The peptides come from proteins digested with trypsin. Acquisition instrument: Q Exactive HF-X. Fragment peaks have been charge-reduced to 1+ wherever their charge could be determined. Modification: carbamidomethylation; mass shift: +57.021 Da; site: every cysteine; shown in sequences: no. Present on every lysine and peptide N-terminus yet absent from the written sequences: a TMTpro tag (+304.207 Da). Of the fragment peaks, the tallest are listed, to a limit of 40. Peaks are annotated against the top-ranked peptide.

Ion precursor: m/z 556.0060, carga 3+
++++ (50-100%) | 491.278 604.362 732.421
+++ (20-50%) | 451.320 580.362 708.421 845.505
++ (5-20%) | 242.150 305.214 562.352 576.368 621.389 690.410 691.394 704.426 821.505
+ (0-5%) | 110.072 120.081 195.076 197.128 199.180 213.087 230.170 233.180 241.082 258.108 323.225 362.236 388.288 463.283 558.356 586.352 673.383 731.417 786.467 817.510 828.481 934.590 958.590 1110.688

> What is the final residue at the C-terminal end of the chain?
Residue: lysine (K).

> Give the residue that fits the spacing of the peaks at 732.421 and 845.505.
Delta = 113.084; match: leucine or isoleucine (L/I) (residue mass 113.084).

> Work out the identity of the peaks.
  451.320 y1 +K
  580.362 y2 +E
  708.421 y3 +Q
  821.505 y4 +L
  934.590 y5 +L
  362.236 b1 +G
  491.278 b2 +E
  604.362 b3 +I
  732.421 b4 +Q
  845.505 b5 +L
  958.590 b6 +L
  562.352 y2-H2O
  690.410 y3-H2O
  691.394 y3-NH3
  586.352 b3-H2O
  828.481 b5-NH3
  463.283 a2
  576.368 a3
  704.426 a4
  817.510 a5
  242.150 int(IQ)
  258.108 int(QE)
  305.214 cleaved tag

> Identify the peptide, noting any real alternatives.
GEIQLLQEK
Match confidence: confident, 99%

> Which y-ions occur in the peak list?
y1, y2, y3, y4 and y5.

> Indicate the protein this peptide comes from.
Pre-B-cell leukemia transcription factor-interacting protein 1 (PBXIP1, A0A9F2RAF1), residues 330 to 338.

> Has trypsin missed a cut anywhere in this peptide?
Count: 0.

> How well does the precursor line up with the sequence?
Calculation gives m/z 556.0059, hence an error of +0.2 ppm.